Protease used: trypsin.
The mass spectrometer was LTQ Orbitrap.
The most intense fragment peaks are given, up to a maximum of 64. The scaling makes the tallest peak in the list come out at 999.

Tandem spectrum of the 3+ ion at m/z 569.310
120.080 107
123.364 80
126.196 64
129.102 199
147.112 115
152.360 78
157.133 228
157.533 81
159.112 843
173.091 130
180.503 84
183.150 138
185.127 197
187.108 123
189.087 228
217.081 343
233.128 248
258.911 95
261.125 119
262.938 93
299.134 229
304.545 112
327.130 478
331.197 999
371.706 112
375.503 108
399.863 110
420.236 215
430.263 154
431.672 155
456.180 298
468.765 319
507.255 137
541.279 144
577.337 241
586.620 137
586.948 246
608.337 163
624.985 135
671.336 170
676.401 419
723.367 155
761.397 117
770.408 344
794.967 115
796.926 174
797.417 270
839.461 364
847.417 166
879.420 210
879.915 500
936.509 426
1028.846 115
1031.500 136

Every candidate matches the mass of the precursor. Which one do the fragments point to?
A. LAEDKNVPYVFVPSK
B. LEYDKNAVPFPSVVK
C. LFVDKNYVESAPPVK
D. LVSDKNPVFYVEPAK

Answer: A

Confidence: confident
Peak annotations:
147.112 y1
331.197 y3
430.263 y4
577.337 y5
676.401 y6
839.461 y7
420.236 y7(2+)
936.509 y8
468.765 y8(2+)
761.397 y13(2+)
796.926 y14(2+)
185.127 b2
671.336 b6
770.408 b7
129.102 y1-H2O
507.255 b9-NH3(2+)
157.133 a2
120.080 immonium F